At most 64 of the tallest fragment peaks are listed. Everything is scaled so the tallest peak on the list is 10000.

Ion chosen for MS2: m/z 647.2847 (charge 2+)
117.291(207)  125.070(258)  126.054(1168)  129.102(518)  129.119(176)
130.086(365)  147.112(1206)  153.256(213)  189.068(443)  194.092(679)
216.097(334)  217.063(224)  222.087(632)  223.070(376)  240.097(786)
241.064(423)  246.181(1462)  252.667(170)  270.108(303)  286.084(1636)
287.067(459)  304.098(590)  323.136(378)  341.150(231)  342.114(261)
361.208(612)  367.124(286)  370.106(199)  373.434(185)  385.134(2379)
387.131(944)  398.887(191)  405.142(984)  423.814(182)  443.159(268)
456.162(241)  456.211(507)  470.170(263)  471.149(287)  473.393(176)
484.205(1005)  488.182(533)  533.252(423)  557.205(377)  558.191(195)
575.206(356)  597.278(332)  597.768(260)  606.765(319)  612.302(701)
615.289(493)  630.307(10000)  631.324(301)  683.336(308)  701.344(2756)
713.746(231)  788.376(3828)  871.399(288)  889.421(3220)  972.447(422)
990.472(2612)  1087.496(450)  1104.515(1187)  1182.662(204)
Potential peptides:
#1 (ac)-M(ox)NTTSAPGDDVK [0.99]
Modifications: acetylation on the N-terminus and oxidation on M1
Formula: C51H84N14O23S
Precursor mass error: -0.5 ppm
Backbone bonds with an ion: 10 of 11
Source protein: Dedicator of cytokinesis protein 2 (DOCK2, Q92608)
Residues: 1388-1399
Measured neutral mass: 1292.555 Da
Peaks accounted for: 129.102 y1-H2O+ | 130.086 y1-NH3+ | 147.112 y1+ | 216.097 NT internal | 240.097 b2-CH4SO+ | 246.181 y2+ | 270.108 PGD internal | 286.084 b2-H2O+ | 287.067 b2-NH3+ | 304.098 b2+ | 361.208 y3+ | 385.134 PGDD internal | 387.131 b3-H2O+ | 405.142 b3+ | 484.205 PGDDV internal | 488.182 b4-H2O+ | 533.252 y5+ | 575.206 b5-H2O+ | 612.302 y6-H2O+ | 630.307 y6+ | 683.336 y7-H2O+ | 701.344 y7+ | 788.376 y8+ | 889.421 y9+ | 990.472 y10+ | 1087.496 y11-NH3+ | 1104.515 y11+

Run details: Material from Homo sapiens was analysed. Digestion protease: trypsin. How were the ions fragmented? By HCD.